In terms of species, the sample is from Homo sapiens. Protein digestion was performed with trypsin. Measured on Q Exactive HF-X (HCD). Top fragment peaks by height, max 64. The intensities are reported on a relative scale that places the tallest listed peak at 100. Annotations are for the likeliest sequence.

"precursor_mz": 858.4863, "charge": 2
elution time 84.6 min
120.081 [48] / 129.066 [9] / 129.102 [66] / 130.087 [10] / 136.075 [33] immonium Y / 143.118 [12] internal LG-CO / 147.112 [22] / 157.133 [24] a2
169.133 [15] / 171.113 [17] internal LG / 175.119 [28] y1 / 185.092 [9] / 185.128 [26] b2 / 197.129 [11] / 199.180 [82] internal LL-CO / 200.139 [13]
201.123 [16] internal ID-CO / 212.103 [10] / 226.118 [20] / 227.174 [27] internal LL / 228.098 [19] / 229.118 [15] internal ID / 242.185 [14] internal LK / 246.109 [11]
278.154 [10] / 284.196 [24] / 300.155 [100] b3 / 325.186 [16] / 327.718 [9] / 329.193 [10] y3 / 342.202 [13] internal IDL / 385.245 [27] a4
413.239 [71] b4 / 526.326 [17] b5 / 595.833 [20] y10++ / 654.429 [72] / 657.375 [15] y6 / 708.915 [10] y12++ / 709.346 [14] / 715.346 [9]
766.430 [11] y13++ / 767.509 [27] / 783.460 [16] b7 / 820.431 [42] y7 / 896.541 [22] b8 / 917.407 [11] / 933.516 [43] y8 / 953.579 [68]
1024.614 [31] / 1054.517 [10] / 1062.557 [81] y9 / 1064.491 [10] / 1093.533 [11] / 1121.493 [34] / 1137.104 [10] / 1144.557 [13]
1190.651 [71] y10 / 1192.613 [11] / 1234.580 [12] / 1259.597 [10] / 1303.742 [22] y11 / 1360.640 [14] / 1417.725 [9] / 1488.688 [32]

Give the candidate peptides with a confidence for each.
AIDLLKEIYTNLGPR
Certainty: 0.99
Close rivals: none

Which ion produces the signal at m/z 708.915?
The annotation at m/z 708.915 is y12++, which stands for the last 12 residues (LLKEIYTNLGPR), charge 2+.

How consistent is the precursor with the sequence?
The mass error is -2.2 ppm, as the calculated m/z is 858.4882.

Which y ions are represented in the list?
y1, y3, y6, y7, y8, y9, y10, y11, y12 and y13.